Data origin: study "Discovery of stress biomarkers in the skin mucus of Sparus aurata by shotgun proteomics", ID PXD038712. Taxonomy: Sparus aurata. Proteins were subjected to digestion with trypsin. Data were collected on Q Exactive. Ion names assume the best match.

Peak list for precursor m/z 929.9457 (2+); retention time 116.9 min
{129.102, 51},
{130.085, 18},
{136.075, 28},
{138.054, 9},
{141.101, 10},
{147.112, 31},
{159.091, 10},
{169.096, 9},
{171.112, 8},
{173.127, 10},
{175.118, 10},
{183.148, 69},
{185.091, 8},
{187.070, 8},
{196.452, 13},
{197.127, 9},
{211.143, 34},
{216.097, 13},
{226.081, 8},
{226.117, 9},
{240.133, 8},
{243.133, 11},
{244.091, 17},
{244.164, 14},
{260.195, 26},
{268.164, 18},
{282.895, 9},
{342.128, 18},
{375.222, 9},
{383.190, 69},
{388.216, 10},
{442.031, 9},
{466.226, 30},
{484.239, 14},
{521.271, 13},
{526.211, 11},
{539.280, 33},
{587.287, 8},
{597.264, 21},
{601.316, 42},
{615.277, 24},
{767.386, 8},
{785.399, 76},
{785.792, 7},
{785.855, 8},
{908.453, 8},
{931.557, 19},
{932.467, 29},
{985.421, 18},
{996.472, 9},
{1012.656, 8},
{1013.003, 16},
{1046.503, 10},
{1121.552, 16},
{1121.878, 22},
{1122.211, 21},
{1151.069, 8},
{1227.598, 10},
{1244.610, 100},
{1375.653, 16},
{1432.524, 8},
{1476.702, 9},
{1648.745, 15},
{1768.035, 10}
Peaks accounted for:
mz,ion
147.112,y1+
260.195,y2+
375.222,y3+
601.316,y5+
785.399,y7+
932.467,y8+
1046.503,y9+
1244.610,y11+
1375.653,y12+
1476.702,y13+
1648.745,y15+
211.143,b2+
268.164,b3+
383.190,b4+
484.239,b5+
615.277,b6+
129.102,y1-H2O+
130.085,y1-NH3+
767.386,y7-H2O+
466.226,b5-H2O+
597.264,b6-H2O+
183.148,a2+
587.287,a6+
171.112,internal LG
185.091,internal PS
216.097,internal TN
342.128,internal PED
526.211,internal PSPED
Suggested sequence: PLGDTMPTNFPSPEDLK - high
Chemical formula: C82H127N19O28S; Monoisotopic mass: 1857.8819 Da; Intensity explained: 64%; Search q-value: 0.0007; Organism: Sparus aurata; Order not shown by the fragments: P1-L2, P7-T8, P11-S12, P13-E14